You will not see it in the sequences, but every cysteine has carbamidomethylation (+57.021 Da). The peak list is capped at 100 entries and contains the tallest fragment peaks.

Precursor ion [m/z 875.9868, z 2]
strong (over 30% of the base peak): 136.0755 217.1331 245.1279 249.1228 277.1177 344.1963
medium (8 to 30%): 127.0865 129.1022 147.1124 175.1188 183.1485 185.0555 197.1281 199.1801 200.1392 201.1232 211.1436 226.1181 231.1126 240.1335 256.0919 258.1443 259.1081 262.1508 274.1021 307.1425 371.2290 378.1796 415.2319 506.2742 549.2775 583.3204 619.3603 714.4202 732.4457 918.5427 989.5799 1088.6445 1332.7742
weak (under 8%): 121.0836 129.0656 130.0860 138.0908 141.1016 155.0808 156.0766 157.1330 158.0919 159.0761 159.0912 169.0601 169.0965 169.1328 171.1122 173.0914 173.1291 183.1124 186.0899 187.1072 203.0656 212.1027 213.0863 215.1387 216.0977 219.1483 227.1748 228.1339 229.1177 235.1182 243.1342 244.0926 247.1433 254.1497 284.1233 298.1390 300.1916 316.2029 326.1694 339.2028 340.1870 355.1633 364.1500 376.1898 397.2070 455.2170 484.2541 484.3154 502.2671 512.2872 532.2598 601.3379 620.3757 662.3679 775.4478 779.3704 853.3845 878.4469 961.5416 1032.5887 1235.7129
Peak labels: -
Best hit: unassigned
Precursor neutral mass: 1749.959 Da

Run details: Proteolysis was carried out with trypsin. These are HCD spectra.